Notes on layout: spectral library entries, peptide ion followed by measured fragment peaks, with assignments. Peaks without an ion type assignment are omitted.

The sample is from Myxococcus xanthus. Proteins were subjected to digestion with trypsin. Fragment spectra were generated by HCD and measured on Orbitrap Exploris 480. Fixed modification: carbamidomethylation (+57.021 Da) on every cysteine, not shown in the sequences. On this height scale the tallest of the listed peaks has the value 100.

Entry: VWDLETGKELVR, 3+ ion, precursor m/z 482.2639
258.16 | 21 [a2+]
274.19 | 8 [y2+]
286.16 | 13 [b2+]
302.11 | 17 [int WD]
387.27 | 11 [y3+]
401.74 | 17 [y7++]
457.26 | 13 [y8-H2O++]
516.31 | 11 [y4+]
522.81 | 27 [y9++]
571.32 | 11 [y10-H2O++]
580.32 | 100 [y10++]
664.85 | 19 [y11-NH3++]
673.36 | 59 [y11++]
701.43 | 26 [y6+]
802.48 | 43 [y7+]
931.52 | 28 [y8+]
Conf.: 0.99

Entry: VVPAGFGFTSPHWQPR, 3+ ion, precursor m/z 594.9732
262.12 | 4 [int GFG]
272.17 | 21 [y2+]
362.19 | 7 [y5++]
373.19 | 8 [int PAGF]
400.23 | 14 [y3+]
410.71 | 15 [y6++]
430.21 | 5 [int PAGFG]
454.23 | 6 [y7++]
504.76 | 6 [y8++]
528.93 | 100 [y14+++]
577.27 | 6 [int PAGFGF]
578.29 | 8 [y9++]
586.31 | 20 [y4+]
606.80 | 23 [y10++]
680.33 | 10 [y11++]
708.84 | 53 [y12++]
723.37 | 8 [y5+]
744.36 | 38 [y13++]
792.89 | 32 [y14++]
793.39 | 37 [y14++ iso1]
820.42 | 37 [y6+]
907.45 | 19 [y7+]
1008.50 | 21 [y8+]
1155.57 | 6 [y9+]
1212.59 | 13 [y10+]
1416.68 | 4 [y12+]
Conf.: 0.99

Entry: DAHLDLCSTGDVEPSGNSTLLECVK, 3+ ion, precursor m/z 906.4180
406.21 | 17 [y3+]
535.25 | 18 [y4+]
552.24 | 12 [b5+]
593.25 | 17 [b11++]
648.34 | 19 [y5+]
652.83 | 97 [y12++]
665.32 | 21 [b6+]
825.35 | 25 [b7+]
912.39 | 13 [b8+]
1120.57 | 17 [y10+]
1185.48 | 56 [b11+]
1207.60 | 18 [y11+]
1284.55 | 25 [b12+]
1304.65 | 100 [y12+]
1413.60 | 61 [b13+]
Conf.: 0.99

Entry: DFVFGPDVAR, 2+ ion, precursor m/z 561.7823
263.10 | 69 [b2+]
279.16 | 5 [y5++]
304.16 | 1 [int VFG]
307.67 | 1 [y6++]
345.22 | 10 [y3+]
362.17 | 17 [b3+]
369.18 | 1 [int GPDV]
381.20 | 3 [y7++]
460.25 | 1 [y4+]
557.30 | 19 [y5+]
597.30 | 3 [y6-NH3+]
614.33 | 64 [y6+]
744.37 | 3 [y7-NH3+]
761.39 | 100 [y7+]
860.46 | 22 [y8+]
Conf.: 0.99